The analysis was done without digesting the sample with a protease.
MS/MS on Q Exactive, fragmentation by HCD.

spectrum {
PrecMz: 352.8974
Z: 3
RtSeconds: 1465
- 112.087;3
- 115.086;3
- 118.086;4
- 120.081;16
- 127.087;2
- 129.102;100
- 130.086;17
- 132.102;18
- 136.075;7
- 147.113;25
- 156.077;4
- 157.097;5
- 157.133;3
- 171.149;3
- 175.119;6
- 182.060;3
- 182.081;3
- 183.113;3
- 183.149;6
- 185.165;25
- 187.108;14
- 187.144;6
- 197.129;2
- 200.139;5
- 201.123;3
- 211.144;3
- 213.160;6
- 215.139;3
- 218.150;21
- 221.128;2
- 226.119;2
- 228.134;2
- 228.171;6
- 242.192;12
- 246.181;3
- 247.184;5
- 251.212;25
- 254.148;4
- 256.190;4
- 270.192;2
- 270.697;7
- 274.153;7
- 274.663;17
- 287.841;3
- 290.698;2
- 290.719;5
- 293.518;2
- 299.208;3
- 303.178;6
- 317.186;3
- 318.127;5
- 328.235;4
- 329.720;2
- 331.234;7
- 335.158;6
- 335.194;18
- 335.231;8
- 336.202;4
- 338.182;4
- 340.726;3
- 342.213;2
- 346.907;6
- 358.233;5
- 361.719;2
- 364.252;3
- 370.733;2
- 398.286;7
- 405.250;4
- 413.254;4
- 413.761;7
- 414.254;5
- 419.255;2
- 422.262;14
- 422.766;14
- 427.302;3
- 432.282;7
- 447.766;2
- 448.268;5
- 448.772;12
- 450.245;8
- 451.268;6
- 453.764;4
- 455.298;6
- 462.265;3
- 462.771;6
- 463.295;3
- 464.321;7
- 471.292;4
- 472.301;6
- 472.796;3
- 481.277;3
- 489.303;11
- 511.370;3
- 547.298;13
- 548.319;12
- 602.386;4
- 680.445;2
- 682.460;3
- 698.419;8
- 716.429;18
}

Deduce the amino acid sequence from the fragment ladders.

The 3+ precursor ion, m/z 352.8974, has neutral mass 1055.670 Da.

The y series is read from the C-terminus and starts from water plus a proton (19.018):
y1 147.113: +128.095 = K
y2 218.150: +71.037 = A
y3 331.234: +113.084 = L/I
y4 432.282: +101.048 = T
y5 489.303: +57.021 = G
y6 602.386: +113.083 = L/I
y7 716.429: +114.043 = N
Difference between MH+ and the last y ion: 340.25 = an open gap

b ions, from the N-terminus, starting at a proton (1.007):
b2 213.160: +212.153 = maybe L/I + V; order not shown
b4 455.298: +242.138 = maybe E + L/I, or K + N; order not shown

The complement of y 716.429 lies 128.10 from b 213.160: K

Together the steps give [212.153 Da]KNLGTLAK, with each open stretch written as its mass. L = Leu or Ile.

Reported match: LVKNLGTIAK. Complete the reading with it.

- LV: calculated 212.152, observed 212.153
Whole peptide: calculated 1055.670 Da, measured 1055.670.

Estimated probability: 99%
Assigned peaks: 129.102 y1-H2O | 130.086 y1-NH3 | 147.113 y1 | 185.165 a2 | 200.139 y2-H2O | 201.123 y2-NH3 | 213.160 b2 | 218.150 y2 | 331.234 y3 | 342.213 internal VKN | 413.761 y8-H2O++ | 414.254 y8-NH3++ | 422.766 y8++ | 427.302 a4 | 432.282 y4 | 455.298 b4 | 463.295 y9-H2O++ | 471.292 y5-H2O | 472.301 y9++ | 489.303 y5 | 602.386 y6 | 698.419 y7-H2O | 716.429 y7